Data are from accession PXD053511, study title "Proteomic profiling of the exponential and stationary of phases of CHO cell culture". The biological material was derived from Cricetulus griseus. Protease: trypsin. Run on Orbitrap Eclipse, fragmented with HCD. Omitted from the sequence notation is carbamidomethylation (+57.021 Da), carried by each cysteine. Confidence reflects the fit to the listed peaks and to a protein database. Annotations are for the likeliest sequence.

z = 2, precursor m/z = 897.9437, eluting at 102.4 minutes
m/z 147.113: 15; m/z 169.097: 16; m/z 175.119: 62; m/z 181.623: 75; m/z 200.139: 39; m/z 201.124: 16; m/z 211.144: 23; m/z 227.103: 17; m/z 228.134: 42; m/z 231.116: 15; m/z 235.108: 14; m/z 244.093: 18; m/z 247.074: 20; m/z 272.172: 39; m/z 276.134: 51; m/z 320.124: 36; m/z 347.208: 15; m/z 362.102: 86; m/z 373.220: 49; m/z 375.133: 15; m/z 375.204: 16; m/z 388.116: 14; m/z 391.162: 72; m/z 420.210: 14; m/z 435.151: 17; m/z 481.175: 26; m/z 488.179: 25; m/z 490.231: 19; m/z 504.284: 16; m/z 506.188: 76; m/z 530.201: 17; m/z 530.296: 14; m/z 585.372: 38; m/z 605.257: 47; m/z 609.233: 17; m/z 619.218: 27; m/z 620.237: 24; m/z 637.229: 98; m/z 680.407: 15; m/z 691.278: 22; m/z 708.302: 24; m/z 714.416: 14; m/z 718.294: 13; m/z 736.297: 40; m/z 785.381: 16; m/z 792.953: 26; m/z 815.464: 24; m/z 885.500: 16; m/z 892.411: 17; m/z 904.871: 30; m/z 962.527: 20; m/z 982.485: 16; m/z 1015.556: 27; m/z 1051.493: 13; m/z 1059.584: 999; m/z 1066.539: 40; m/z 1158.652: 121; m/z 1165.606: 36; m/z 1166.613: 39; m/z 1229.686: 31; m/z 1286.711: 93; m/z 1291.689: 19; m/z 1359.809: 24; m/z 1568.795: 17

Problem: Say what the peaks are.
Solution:
175.119 → y1 +R
272.172 → y2 +P
373.220 → y3 +T
585.372 → y5 +LV
714.416 → y6 +E
815.464 → y7 +T
962.527 → y8 +F
1059.584 → y9 +P
530.296 → y9²⁺
1158.652 → y10 +V
1229.686 → y11 +A
1286.711 → y12 +G
247.074 → b2 +MD
362.102 → b3 +D
637.229 → b6 +FGA
736.297 → b7 +V
619.218 → b6-H2O
718.294 → b7-H2O
609.233 → a6
708.302 → a7
201.124 → int VT
228.134 → int GAV
276.134 → int FGA
320.124 → int DFG
375.204 → int FGAV
391.162 → int DFGA
435.151 → int DDFG

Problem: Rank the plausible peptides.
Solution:
- MDDFGAVPFTELVTPR	firm

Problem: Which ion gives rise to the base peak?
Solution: The ion y9 gives the peak at m/z 1059.584; it corresponds to the last 9 residues (PFTELVTPR), charge 1+.

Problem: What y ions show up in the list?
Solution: y1, y2, y3, y5, y6, y7, y8, y9, y10, y11 and y12.

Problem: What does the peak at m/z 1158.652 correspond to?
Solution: m/z 1158.652 is y10: the last 10 residues (VPFTELVTPR), charge 1+.

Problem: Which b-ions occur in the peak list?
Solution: b2, b3, b6 and b7.